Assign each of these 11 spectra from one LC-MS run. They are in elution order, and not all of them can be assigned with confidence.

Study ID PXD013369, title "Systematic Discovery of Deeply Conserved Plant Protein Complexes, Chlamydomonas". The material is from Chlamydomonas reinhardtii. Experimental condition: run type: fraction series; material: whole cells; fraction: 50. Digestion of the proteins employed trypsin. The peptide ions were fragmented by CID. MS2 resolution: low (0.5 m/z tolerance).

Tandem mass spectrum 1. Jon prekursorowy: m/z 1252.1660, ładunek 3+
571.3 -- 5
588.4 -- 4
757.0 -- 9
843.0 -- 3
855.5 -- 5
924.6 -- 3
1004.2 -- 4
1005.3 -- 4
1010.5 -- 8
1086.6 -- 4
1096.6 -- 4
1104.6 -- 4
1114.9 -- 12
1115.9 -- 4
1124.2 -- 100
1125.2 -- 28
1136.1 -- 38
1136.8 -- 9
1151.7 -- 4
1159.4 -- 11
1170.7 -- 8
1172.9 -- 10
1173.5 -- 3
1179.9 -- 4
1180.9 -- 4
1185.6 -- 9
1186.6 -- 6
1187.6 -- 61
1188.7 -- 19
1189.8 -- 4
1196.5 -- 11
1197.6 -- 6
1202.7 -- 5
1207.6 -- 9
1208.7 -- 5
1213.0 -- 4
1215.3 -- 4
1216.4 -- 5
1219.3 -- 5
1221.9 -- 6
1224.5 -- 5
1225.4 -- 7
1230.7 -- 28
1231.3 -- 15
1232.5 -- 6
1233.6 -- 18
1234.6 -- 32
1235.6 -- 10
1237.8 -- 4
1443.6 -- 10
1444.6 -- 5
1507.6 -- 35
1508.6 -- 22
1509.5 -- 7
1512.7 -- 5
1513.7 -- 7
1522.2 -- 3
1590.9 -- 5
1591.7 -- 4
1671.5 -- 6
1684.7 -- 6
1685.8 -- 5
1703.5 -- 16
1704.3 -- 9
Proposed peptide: GYQPGAHTC(cam)SEM(ox)GDPC(cam)AAYGDC(cam)GVGEFC(cam)DDVAKR at M+1
Certainty: 90%
Chemical formula: C152H225N45O57S5
From protein: Dickkopf N-terminal cysteine-rich domain-containing protein (CHLRE_02g099950v5, A0A2K3E296)
What each peak is: 588.4 (y5); 1010.5 (y8); 1196.5 (y10); 1512.7 (y13); 757.0 (y13^2); 1684.7 (y15); 843.0 (y15^2); 924.6 (y16^2); 1124.2 (y20^2); 1522.2 (y27^2); 1590.9 (y28^2); 1703.5 (y31^2); 1136.1 (y31^3); 1507.6 (b14); 571.3 (y5-NH3); 1114.9 (y20-H2O^2); 1197.6 (y10 M+1); 1508.6 (b14 M+1); 1685.8 (y15 M+1)

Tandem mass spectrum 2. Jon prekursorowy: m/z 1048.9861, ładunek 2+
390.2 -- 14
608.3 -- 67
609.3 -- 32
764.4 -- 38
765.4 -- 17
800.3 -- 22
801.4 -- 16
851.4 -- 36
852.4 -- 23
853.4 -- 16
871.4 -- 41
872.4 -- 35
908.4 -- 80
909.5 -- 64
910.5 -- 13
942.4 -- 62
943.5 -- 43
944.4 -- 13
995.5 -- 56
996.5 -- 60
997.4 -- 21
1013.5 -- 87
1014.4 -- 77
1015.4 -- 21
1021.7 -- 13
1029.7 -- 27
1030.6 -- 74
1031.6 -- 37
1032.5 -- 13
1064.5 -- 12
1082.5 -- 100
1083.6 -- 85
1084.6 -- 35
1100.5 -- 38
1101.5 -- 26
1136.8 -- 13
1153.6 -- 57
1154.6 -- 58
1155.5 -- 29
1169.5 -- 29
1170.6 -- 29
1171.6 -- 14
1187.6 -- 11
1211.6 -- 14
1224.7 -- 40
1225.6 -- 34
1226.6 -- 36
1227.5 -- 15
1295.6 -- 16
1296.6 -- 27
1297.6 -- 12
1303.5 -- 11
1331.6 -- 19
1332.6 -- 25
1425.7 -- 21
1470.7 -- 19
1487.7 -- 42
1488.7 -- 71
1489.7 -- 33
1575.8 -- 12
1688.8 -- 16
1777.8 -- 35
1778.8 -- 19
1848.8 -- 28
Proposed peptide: AADAAEAAEAAASSGSGVSMAATK at M+2
Certainty: 90%
Chemical formula: C83H139N25O36S
From protein: Methyl-accepting transducer domain-containing protein (CHLRE_07g334900v5, A0A2K3DK43)
What each peak is: 390.2 (y4); 608.3 (y6); 764.4 (y8); 851.4 (y9); 908.4 (y10); 995.5 (y11); 1082.5 (y12); 1153.6 (y13); 1224.7 (y14); 1295.6 (y15); 800.3 (b9); 871.4 (b10); 942.4 (b11); 1013.5 (b12); 1100.5 (b13); 1187.6 (b14); 1331.6 (b16); 1487.7 (b18); 1064.5 (y12-H2O); 1169.5 (b14-H2O); 1226.6 (b15-H2O); 609.3 (y6 M+1); 765.4 (y8 M+1); 852.4 (y9 M+1); 943.5 (b11 M+1); 1083.6 (y12 M+1); 1101.5 (b13 M+1); 1225.6 (y14 M+1); 1227.5 (b15-H2O M+1)

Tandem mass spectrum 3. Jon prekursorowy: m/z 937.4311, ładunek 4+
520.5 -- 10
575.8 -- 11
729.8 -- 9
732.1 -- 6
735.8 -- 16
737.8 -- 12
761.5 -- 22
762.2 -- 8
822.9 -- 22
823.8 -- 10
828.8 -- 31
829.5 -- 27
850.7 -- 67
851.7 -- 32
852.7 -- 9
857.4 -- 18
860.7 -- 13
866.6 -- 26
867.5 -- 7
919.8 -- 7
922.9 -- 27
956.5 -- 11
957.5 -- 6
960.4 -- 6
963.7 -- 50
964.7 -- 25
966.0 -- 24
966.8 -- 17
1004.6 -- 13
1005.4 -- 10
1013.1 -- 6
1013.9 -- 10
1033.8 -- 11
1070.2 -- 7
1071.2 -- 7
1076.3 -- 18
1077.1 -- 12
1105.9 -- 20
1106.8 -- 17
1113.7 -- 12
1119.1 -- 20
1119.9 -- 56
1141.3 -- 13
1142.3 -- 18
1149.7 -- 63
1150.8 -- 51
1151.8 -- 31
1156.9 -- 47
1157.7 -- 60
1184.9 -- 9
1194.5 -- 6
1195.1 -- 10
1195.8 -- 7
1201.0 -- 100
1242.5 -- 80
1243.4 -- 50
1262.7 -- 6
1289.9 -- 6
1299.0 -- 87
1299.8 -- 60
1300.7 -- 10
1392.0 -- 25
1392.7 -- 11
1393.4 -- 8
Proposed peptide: YVTEGC(cam)HTMIHQPEGGLN(deam)GQASDIWIDSQEIMK at M+1
Certainty: 65%
Next best: YVTEGC(cam)HTMIHQ(deam)PEGGLNGQASDIWIDSQEIMK at M+1, 20%
From protein: ATP-dependent Clp protease proteolytic subunit (clpP, P42380)
What each peak is (best match): 520.5 (y4); 735.8 (y6); 850.7 (y7); 963.7 (y8); 1149.7 (y9); 575.8 (y9^2); 1262.7 (y10); 1013.1 (y27^3); 1013.9 (b18^2); 1242.5 (b23^2); 1299.0 (b24^2); 1201.0 (b32^3); 851.7 (y7 M+1); 964.7 (y8 M+1); 1150.8 (y9 M+1)

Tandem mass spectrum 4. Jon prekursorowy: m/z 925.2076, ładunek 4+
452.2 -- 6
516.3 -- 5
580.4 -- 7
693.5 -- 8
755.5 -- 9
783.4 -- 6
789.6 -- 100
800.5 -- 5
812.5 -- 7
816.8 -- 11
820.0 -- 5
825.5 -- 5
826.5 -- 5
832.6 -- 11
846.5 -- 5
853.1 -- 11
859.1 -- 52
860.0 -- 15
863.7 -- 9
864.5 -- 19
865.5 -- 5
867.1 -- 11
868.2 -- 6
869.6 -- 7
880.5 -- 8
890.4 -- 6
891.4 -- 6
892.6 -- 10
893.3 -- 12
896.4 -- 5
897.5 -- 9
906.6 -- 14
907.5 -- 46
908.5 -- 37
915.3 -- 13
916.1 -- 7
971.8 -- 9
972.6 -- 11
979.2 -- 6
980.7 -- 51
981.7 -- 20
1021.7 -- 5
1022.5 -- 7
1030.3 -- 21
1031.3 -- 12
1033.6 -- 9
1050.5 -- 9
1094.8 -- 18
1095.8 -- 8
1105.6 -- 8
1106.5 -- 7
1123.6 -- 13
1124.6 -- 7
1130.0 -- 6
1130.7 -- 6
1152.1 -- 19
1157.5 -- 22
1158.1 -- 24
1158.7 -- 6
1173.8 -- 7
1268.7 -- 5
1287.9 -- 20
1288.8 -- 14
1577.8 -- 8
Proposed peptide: LNPSSTYTSATPMSAEVINTDDVSLATFTEHLKR at M+1
Certainty: 98%
Chemical formula: C159H254N42O57S
From protein: Protein transport protein SEC23 (CHLRE_03g180850v5, A8JH39)
What each peak is: 783.4 (y6); 516.3 (y8^2); 816.8 (y14^2); 867.1 (y15^2); 980.7 (y17^2); 1030.3 (y18^2); 1094.8 (y19^2); 1173.8 (y21^2); 1287.9 (y23^2); 859.1 (y23^3); 892.6 (y24^3); 979.2 (y27^3); 1157.5 (y32^3); 864.5 (b8); 1022.5 (b10); 1123.6 (b11); 755.5 (b15^2); 869.6 (b17^2); 971.8 (y17-H2O^2); 846.5 (b8-H2O); 1105.6 (b11-H2O); 1033.6 (b20^2 or y28^3); 865.5 (b8 M+1); 1124.6 (b11 M+1)

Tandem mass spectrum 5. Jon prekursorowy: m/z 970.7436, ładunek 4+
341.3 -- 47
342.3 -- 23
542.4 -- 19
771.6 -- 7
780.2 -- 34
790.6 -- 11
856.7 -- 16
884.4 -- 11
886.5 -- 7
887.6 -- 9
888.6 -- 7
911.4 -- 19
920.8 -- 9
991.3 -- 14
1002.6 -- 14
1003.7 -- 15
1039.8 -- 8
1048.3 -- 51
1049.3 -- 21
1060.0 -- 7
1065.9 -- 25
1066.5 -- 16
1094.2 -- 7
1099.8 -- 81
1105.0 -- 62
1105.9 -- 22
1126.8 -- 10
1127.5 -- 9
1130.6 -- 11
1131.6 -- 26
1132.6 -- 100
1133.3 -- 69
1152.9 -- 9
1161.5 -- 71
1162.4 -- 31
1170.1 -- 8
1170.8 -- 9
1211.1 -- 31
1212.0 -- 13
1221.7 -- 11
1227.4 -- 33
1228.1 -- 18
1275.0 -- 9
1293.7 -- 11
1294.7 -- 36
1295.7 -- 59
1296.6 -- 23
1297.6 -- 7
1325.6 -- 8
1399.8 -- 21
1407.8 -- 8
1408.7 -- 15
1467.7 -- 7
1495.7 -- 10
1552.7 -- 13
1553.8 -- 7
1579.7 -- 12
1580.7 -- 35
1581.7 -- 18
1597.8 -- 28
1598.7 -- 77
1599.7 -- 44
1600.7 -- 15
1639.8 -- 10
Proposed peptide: TVGNIVTGNDMQTQVIINC(cam)GALAC(cam)LHN(deam)LLMTNHKK
Certainty: 35%
Next best: TVGNIVTGNDMQTQVIINC(cam)GALAC(cam)LHNLLMTN(deam)HKK, 35%; TVGNIVTGNDMQTQVIINC(cam)GALAC(cam)LHNLLMTNHKK at M+1, 15%
From protein: Importin subunit alpha (CHLRE_04g215850v5, A8J9Q1)
What each peak is (best match): 1580.7 (y13); 911.4 (y16^2); 991.3 (y17^2); 1048.3 (y18^2); 1105.0 (y19^2); 1161.5 (y20^2); 1211.1 (y21^2); 1275.0 (y22^2); 1325.6 (y23^2); 1598.7 (y28^2); 1132.6 (y30^3); 1227.4 (y33^3); 856.7 (b9); 1094.2 (b21^2); 1060.0 (y28-H2O^3); 1639.8 (y29-H2O^2); 1552.7 (b29-H2O^2); 884.4 (y23^3 or b17-H2O^2); 1099.8 (y9 or y29^3); 1581.7 (y13 M+1)

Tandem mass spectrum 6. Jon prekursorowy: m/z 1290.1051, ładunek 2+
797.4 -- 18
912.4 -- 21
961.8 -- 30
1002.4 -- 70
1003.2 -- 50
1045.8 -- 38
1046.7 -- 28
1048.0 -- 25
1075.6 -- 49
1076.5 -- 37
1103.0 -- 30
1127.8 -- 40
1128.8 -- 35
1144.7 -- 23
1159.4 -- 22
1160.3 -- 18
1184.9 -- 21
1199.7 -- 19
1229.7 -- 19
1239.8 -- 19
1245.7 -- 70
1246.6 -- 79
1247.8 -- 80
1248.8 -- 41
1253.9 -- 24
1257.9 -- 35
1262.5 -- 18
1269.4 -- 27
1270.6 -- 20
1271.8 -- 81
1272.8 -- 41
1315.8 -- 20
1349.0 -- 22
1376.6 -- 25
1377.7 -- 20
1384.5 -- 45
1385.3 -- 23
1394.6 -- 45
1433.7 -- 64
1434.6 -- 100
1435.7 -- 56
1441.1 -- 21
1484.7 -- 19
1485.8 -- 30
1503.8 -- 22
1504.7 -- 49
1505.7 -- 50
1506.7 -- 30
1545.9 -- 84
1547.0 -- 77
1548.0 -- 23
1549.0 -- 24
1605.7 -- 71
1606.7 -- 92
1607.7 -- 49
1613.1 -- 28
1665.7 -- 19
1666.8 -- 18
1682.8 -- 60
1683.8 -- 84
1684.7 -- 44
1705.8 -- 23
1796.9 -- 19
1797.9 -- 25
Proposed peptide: IFINSPGGSVTAGMGIYDAM(ox)MLC(cam)R at M+2
Certainty: 45%
Next best: IFINSPGGSVTAGMGIYDAMM(ox)LC(cam)R at M+2, 40%
From protein: ATP-dependent Clp protease proteolytic subunit (CHLRE_12g500950v5, A8IJ60)
What each peak is (best match): 797.4 (y6); 912.4 (y7); 1075.6 (y8); 1245.7 (y10); 1376.6 (y11); 1433.7 (y12); 1504.7 (y13); 1605.7 (y14); 1144.7 (b12); 1484.7 (b16-H2O); 1485.8 (b16-NH3); 1076.5 (y8 M+1); 1377.7 (y11 M+1); 1505.7 (y13 M+1)

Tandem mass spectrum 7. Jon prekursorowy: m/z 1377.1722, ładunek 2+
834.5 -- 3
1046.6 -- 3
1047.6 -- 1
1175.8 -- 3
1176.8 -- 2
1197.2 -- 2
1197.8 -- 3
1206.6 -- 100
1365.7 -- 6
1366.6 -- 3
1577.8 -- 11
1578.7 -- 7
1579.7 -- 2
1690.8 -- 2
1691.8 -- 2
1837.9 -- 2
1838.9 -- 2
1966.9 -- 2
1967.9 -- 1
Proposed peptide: LLDPPLHEFLPDGEMTEVC(cam)EALAR at M+1
Certainty: 90%
Chemical formula: C121H190N30O39S2
From protein: pyruvate, phosphate dikinase (CHLRE_17g734548v5, A0A2K3CR97)
What each peak is: 1365.7 (y12); 1577.8 (y14); 1690.8 (y15); 1837.9 (y16); 1966.9 (y17); 1206.6 (y21^2); 1175.8 (b10); 1176.8 (b10 M+1); 1366.6 (y12 M+1); 1578.7 (y14 M+1); 1691.8 (y15 M+1); 1838.9 (y16 M+1); 1967.9 (y17 M+1)

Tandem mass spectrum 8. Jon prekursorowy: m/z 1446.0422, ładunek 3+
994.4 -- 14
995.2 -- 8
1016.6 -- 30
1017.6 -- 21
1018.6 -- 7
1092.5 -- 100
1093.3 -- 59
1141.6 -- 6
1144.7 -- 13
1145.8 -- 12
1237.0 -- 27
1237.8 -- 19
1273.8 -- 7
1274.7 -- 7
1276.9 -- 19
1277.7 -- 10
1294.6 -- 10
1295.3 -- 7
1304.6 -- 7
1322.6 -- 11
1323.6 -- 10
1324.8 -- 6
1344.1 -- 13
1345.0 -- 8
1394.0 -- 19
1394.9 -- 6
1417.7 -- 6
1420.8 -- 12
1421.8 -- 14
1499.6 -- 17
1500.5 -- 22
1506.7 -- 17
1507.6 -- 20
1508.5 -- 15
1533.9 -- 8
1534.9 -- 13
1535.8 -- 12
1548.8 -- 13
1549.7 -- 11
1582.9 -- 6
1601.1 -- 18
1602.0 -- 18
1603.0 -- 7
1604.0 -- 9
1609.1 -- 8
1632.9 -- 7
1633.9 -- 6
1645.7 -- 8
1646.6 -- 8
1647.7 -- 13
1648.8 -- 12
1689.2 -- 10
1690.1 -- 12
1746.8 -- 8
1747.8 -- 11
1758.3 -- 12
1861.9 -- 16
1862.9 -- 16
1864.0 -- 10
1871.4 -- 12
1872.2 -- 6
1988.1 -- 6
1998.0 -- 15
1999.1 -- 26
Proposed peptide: YVEDSPEHSYDLIVVDSSDPVGPAEVLFEKPFFEALHR at M+3
Certainty: 90%
Chemical formula: C199H290N46O63
From protein: spermidine synthase (CHLRE_12g558450v5, A8JGX0)
What each peak is: 1016.6 (y8); 1144.7 (y9); 1273.8 (y10); 1420.8 (y11); 1533.9 (y12); 1632.9 (y13); 994.4 (y17^2); 1092.5 (y19^2); 1237.0 (y22^2); 1344.1 (y24^2); 1506.7 (y27^2); 1645.7 (y29^2); 1689.2 (y30^2); 1322.6 (b11); 1548.8 (b13); 1647.7 (b14); 1746.8 (b15); 1861.9 (b16); 1304.6 (b11-H2O); 1417.7 (b12-H2O); 1294.6 (y23^2 or a11); 1017.6 (y8 M+1); 1323.6 (b11 M+1); 1549.7 (b13 M+1); 1633.9 (y13 M+1); 1648.8 (b14 M+1); 1862.9 (b16 M+1)

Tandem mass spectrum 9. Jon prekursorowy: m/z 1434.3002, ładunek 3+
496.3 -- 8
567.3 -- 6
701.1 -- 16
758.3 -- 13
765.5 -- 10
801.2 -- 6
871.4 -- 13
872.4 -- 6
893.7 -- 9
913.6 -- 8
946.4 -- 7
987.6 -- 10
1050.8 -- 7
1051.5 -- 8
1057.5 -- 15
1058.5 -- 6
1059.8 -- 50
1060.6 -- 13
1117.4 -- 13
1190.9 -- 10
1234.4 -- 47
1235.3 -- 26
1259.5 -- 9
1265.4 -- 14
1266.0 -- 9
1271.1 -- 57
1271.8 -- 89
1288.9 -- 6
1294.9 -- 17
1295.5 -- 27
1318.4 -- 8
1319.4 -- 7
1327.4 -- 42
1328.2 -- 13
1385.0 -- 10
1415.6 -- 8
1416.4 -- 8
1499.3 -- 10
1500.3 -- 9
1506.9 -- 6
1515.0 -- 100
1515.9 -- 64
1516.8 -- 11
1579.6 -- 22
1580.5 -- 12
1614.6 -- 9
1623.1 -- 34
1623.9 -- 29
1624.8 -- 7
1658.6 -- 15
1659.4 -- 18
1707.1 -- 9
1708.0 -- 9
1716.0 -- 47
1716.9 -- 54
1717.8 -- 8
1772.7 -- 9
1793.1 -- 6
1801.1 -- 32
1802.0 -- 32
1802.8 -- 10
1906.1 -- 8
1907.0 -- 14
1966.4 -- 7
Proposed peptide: C(pyrocam)FEAPLGLDASEYPDWSFDGSSTGQAEGNNSDC(cam)ILRPVR
Certainty: 70%
What each peak is: 913.6 (y7); 765.5 (y13^2); 801.2 (y14^2); 893.7 (y16^2); 987.6 (y18^2); 1059.8 (y20^2); 1117.4 (y21^2); 1190.9 (y22^2); 1234.4 (y23^2); 1327.4 (y24^2); 1385.0 (y25^2); 1515.0 (y27^2); 1579.6 (y28^2); 1623.1 (y29^2); 1658.6 (y30^2); 1716.0 (y31^2); 1772.7 (y32^2); 1801.1 (y33^2); 1906.1 (y35^2); 1271.1 (y35^3); 1294.9 (y36^3); 758.3 (b7); 871.4 (b8); 1057.5 (b10); 1050.8 (y20-H2O^2); 872.4 (b8 M+1); 1058.5 (b10 M+1)

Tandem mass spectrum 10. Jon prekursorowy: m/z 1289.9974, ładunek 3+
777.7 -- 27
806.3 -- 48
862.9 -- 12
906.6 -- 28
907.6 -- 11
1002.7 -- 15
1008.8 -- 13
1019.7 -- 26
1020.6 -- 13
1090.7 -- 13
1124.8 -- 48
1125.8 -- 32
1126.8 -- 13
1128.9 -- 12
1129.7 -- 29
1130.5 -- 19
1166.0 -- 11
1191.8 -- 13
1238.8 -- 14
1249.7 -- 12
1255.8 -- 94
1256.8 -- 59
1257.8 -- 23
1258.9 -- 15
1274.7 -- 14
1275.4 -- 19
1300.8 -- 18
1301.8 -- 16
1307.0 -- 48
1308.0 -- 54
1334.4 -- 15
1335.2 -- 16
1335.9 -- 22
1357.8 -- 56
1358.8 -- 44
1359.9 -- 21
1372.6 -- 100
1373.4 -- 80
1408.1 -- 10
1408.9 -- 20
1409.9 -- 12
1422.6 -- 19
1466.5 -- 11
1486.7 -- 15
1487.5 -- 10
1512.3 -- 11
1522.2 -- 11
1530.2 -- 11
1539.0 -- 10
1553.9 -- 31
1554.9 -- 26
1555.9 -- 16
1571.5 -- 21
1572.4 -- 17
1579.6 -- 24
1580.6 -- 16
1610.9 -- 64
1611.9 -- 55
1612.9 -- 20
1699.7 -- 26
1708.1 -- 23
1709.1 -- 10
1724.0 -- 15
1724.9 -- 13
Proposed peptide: AGLVISGINAEVMPGQ(deam)WEYQIGPVGPLALGDEVMLSR
Certainty: 20%
Next best: AGLVISGINAEVMPGQWEYQ(deam)IGPVGPLALGDEVMLSR, 15%
What each peak is (best match): 906.6 (y8); 1019.7 (y9); 1090.7 (y10); 1300.8 (y12); 1357.8 (y13); 1553.9 (y15); 777.7 (y15^2); 1610.9 (y16); 1724.0 (y17); 1166.0 (y21^2); 1307.0 (y24^2); 1372.6 (y25^2); 1422.6 (y26^2); 1579.6 (y29^2); 1708.1 (y32^2); 1124.8 (b12); 1255.8 (b13); 1539.0 (b16); 1129.7 (b21^2); 1238.8 (b13-NH3); 907.6 (y8 M+1); 1020.6 (y9 M+1); 1125.8 (b12 M+1); 1256.8 (b13 M+1); 1301.8 (y12 M+1); 1358.8 (y13 M+1); 1554.9 (y15 M+1); 1611.9 (y16 M+1)

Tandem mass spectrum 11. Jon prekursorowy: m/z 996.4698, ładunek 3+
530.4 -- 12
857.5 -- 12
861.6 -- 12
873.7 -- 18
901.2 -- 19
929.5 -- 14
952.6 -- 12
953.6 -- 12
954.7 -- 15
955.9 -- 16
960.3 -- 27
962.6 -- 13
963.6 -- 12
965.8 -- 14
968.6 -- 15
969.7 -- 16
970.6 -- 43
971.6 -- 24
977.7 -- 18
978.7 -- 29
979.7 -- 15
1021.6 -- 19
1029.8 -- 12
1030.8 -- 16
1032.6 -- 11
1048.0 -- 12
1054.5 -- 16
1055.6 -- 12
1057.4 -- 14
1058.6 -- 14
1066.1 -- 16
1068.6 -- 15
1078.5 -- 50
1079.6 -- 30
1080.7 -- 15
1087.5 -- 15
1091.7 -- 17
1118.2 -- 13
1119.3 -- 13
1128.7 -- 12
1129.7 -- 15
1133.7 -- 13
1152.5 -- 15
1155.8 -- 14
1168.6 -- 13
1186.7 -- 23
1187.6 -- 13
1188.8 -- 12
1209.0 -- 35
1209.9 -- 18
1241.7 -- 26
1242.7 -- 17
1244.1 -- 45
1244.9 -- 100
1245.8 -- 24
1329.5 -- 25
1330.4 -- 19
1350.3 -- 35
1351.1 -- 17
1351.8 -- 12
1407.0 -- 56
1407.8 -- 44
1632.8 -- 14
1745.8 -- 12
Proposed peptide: LTDLADDLLSEGEMEIYGC(cam)TTEELIR at M+1
Certainty: 90%
Chemical formula: C126H204N30O49S2
From protein: OCRE domain-containing protein (CHLRE_04g221350v5, A0A2K3DUA0)
What each peak is: 530.4 (y4); 861.6 (y7); 1021.6 (y8); 1078.5 (y9); 1241.7 (y10); 901.2 (y15^2); 965.8 (y16^2); 1329.5 (y23^2); 857.5 (b8); 970.6 (b9); 1186.7 (b11); 1632.8 (b15); 1745.8 (b16); 873.7 (b16^2); 1350.3 (b24^2); 1407.0 (b25^2); 952.6 (b9-H2O); 1168.6 (b11-H2O); 1155.8 (b21-H2O^2); 971.6 (b9 M+1); 1079.6 (y9 M+1); 1187.6 (b11 M+1); 1242.7 (y10 M+1)